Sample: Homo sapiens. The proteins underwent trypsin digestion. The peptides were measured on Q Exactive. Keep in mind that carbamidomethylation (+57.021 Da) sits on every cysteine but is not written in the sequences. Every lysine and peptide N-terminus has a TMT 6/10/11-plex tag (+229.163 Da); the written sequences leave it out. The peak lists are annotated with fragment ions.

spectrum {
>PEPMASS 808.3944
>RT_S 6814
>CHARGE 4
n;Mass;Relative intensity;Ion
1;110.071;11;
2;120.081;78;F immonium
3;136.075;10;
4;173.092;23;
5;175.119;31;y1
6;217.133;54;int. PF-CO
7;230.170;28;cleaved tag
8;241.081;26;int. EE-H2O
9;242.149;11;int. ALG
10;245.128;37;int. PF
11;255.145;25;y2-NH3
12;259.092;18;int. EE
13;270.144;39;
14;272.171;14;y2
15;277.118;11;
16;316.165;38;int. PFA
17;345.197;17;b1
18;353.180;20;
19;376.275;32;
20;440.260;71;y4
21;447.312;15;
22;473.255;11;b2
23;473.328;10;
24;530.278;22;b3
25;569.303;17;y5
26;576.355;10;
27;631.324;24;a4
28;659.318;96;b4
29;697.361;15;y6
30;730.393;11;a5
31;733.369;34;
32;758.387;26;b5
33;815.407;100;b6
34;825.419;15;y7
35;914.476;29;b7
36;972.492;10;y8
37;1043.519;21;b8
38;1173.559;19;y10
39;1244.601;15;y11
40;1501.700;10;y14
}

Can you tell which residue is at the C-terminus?
The residue is arginine (R).

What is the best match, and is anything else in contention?
* DQGEVGVEEEPFALGAEASNFQQEPAPR | near certain

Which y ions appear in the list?
y1, y2, y4, y5, y6, y7, y8, y10, y11 and y14.

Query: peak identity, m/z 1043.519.
m/z 1043.519 is labelled b8, which refers to the first 8 residues (DQGEVGVE), charge 1+.